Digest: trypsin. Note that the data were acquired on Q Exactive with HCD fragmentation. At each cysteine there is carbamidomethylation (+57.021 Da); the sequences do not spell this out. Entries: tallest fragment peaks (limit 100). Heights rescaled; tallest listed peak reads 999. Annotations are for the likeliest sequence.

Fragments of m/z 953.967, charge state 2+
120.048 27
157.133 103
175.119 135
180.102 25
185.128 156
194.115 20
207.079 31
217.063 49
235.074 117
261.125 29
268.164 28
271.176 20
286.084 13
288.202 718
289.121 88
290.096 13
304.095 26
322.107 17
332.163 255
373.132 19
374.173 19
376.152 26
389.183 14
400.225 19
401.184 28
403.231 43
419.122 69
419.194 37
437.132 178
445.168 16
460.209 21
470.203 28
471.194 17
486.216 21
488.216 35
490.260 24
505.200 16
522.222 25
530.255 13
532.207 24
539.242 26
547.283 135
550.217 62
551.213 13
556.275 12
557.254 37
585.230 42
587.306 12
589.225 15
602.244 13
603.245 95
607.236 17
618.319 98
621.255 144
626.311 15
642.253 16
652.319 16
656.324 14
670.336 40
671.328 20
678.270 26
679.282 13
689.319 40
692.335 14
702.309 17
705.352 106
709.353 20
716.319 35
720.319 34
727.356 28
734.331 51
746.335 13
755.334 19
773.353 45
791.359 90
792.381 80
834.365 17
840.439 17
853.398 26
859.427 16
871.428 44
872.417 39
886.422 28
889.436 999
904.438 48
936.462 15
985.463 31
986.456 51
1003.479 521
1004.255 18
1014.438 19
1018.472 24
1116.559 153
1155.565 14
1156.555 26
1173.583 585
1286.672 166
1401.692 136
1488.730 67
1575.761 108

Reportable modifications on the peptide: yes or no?
Yes. Mods: oxidation on M3.

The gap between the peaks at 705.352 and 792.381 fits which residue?
It works out to 87.029, which fits serine (S) (residue mass 87.032).

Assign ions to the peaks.
175.119	y1
288.202	y2
403.231	y3
490.260	y4
547.283	y5
618.319	y6
705.352	y7
792.381	y8
889.436	y9
1003.479	y10
1116.559	y11
1173.583	y12
1286.672	y13
1401.692	y14
1488.730	y15
1575.761	y16
185.128	b2
332.163	b3
419.194	b4
621.255	b6
734.331	b7
791.359	b8
904.438	b9
1018.472	b10
271.176	y2-NH3
530.255	y5-NH3
871.428	y9-H2O
872.417	y9-NH3
985.463	y10-H2O
986.456	y10-NH3
1155.565	y12-H2O
1156.555	y12-NH3
853.398	y17-NH3^2+
268.164	b3-CH4SO
401.184	b4-H2O
488.216	b5-H2O
557.254	b6-CH4SO
603.245	b6-H2O
670.336	b7-CH4SO
716.319	b7-H2O
727.356	b8-CH4SO
773.353	b8-H2O
840.439	b9-CH4SO
886.422	b9-H2O
157.133	a2
207.079	int M(+15.99)S-CO
217.063	int M(+15.99)S-H2O
235.074	int M(+15.99)S
261.125	int IM(+15.99)
290.096	int SSD
304.095	int M(+15.99)SS-H2O
322.107	int M(+15.99)SS
437.132	int M(+15.99)SSD

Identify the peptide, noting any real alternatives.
{"AIM(+15.99)SSDLGLNPSSAGSDIR": "99%"}